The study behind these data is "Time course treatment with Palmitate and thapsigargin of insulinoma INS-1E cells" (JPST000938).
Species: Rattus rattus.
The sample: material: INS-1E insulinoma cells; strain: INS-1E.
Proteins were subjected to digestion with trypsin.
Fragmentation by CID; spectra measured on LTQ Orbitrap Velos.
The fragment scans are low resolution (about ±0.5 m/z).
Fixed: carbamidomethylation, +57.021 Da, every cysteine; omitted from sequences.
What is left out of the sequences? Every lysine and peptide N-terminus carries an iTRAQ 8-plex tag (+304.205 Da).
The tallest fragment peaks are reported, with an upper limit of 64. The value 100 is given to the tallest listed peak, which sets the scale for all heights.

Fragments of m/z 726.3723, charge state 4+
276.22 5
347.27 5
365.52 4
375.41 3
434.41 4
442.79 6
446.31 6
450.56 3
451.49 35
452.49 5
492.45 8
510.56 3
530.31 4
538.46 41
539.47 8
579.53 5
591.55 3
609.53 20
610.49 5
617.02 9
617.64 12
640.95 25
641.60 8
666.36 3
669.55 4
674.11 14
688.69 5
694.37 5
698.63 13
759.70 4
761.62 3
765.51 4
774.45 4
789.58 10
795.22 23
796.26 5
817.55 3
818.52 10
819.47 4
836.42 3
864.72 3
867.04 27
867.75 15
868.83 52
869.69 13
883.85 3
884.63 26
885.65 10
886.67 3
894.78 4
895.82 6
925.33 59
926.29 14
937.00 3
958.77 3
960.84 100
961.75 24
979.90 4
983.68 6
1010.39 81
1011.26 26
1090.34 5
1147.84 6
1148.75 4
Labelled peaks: 451.49 = y1 | 538.46 = y2 | 609.53 = y3 | 884.63 = y5 | 983.68 = y6 | 774.45 = b5 | 958.77 = b7 | 759.70 = b12²⁺ | 795.22 = b13²⁺ | 868.83 = b14²⁺ | 925.33 = b15²⁺ | 960.84 = b16²⁺ | 1010.39 = b17²⁺ | 1090.34 = b18²⁺ | 1147.84 = b19²⁺ | 591.55 = y3-H2O | 641.60 = b4-H2O | 452.49 = y1+i | 539.47 = y2+i | 610.49 = y3+i | 885.65 = y5+i
Proposed peptide: GPVTDLAYSHDGAFLAVCDASK, very high
Mods: only the fixed ones; Elemental formula: C114[13C]14H200N32[15N]2O40S; Calculated mass: 2901.4792 Da; Error: -6.6 ppm; Share of listed intensity explained: 60%; Bond coverage: 12 of 21; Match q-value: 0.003; Order not shown by the fragments: G1-D5, L6-A7, Y8-G12